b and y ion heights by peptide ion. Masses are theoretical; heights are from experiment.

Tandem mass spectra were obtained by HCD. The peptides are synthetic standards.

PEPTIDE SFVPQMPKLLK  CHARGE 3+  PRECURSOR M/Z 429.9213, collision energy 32
147.113 31 y1
235.108 59 b2
260.197 14 y2
299.718 2 y5²⁺
334.176 2 b3
373.281 8 y3
429.267 5 y7²⁺
477.794 100 y8²⁺
501.376 4 y4
527.328 6 y9²⁺
571.326 5 b10²⁺
598.429 40 y5
729.469 38 y6
857.528 16 y7
954.581 8 y8

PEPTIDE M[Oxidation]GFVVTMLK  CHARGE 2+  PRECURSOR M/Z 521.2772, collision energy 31
147.113 46 y1
205.064 50 b2
260.197 45 y2
352.133 67 b3
391.237 23 y3
451.201 11 b4
492.285 54 y4
550.269 3 b5
591.353 89 y5
651.317 3 b6
690.422 100 y6
837.490 36 y7
894.512 43 y8

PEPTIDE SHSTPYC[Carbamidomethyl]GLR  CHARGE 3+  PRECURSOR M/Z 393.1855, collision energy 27
175.119 13 y1
225.098 12 b2
253.131 8 y4²⁺
255.619 7 b5²⁺
288.203 4 y2
312.130 3 b3
337.151 1 b6²⁺
345.224 60 y3
383.189 3 y6²⁺
413.178 32 b4
505.255 100 y4
510.231 14 b5
668.318 11 y5
673.294 9 b6

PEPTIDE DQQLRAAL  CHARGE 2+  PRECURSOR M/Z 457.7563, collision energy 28
132.102 25 y1
203.139 9 y2
244.093 41 b2
274.176 1 y3
321.172 12 b5²⁺
336.214 1 y6²⁺
356.690 14 b6²⁺
372.151 11 b3
392.209 3 b7²⁺
400.243 1 y7²⁺
430.277 29 y4
485.235 1 b4
543.361 48 y5
641.337 10 b5
671.420 100 y6
712.374 13 b6
783.411 18 b7

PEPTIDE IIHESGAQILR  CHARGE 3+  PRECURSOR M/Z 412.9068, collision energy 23
144.605 1 y2²⁺
175.119 19 y1
201.147 7 y3²⁺
227.175 2 b2
247.142 1 b4²⁺
265.176 8 y4²⁺
288.203 51 y2
290.658 1 b5²⁺
300.695 1 y5²⁺
319.169 3 b6²⁺
354.687 6 b7²⁺
364.234 7 b3
372.722 1 y7²⁺
401.287 100 y3
418.717 12 b8²⁺
475.259 1 b9²⁺
493.277 5 b4
505.773 11 y9²⁺
529.346 48 y4
562.315 12 y10²⁺
580.309 5 b5
600.383 3 y5
637.330 29 b6
657.404 2 y6
708.367 38 b7
744.436 2 y7
836.426 18 b8
873.479 3 y8
949.510 1 b9